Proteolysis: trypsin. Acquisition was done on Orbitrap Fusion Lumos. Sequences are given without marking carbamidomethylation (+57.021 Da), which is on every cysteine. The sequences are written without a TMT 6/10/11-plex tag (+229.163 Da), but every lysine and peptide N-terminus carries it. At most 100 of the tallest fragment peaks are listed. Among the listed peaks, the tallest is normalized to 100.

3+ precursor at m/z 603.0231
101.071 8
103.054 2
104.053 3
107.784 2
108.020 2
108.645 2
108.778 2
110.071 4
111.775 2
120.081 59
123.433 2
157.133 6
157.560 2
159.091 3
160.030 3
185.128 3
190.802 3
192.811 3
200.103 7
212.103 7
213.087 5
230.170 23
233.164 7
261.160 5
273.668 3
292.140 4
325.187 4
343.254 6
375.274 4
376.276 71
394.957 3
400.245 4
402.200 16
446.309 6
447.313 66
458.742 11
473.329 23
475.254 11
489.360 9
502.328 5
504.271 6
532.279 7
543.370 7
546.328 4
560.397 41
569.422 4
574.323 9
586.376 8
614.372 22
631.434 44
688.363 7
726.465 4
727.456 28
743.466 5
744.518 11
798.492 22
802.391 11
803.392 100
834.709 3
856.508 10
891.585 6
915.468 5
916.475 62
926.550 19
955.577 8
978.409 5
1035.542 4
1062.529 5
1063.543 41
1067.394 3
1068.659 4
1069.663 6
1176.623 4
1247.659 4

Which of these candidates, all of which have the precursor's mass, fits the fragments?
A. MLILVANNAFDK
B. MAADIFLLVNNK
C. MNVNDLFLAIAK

C, which is MNVNDLFLAIAK. Totals of matched b and y ions: 1 for A, 1 for B and 14 for C.

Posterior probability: 99%
Assignments: imm M = 104.053; imm F = 120.081; internal LA-CO = 157.133; internal LA = 185.128; cleaved tag = 230.170; internal LF-CO = 233.164; internal LF = 261.160; y1 = 376.276; y2 = 447.313; b2 = 475.254; y3-NH3 = 543.370; a3 = 546.328; y3 = 560.397; b3 = 574.323; y4 = 631.434; b4 = 688.363; y5 = 744.518; b5 = 803.392; y6 = 891.585; b6 = 916.475; a7 = 1035.542; b7 = 1063.543; b8 = 1176.623; b9 = 1247.659